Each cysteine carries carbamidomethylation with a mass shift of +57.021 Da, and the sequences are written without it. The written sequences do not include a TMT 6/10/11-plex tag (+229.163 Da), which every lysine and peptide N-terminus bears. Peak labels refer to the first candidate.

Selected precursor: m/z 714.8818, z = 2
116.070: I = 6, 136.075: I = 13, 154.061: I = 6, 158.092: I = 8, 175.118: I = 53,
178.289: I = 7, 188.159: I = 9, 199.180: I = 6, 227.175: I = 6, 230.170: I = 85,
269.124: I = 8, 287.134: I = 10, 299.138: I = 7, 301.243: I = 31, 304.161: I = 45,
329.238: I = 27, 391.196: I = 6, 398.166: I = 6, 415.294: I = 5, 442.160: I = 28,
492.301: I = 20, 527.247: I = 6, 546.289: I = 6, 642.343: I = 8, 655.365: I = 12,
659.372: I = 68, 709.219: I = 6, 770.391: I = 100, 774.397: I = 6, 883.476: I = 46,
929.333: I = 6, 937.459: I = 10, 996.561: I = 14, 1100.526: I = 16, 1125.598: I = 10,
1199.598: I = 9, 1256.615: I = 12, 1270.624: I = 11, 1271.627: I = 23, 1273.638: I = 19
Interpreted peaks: 175.118 = y1, 304.161 = y2, 546.289 = y4, 659.372 = y5, 774.397 = y6, 937.459 = y7, 1100.526 = y8, 329.238 = b1, 492.301 = b2, 655.365 = b3, 770.391 = b4, 883.476 = b5, 996.561 = b6, 1125.598 = b7, 158.092 = y1-NH3, 287.134 = y2-NH3, 642.343 = y5-NH3, 301.243 = a1, 199.180 = int. LL-CO, 227.175 = int. LL, 442.160 = int. YYD, 136.075 = imm. Y, 230.170 = whole tag
Matches:
1. VYYDLLEQ[+0.9840]R	very high
Modifications: deamidation on Q8; Molecular formula: C63[13C]4H102N13[15N]O20; Precursor mass error: -0.6 ppm; Matched intensity: 81%; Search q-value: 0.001; Order not fixed by the main ion series: none

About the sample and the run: The protease here was trypsin. The experiment used Orbitrap Fusion Lumos as its mass spectrometer.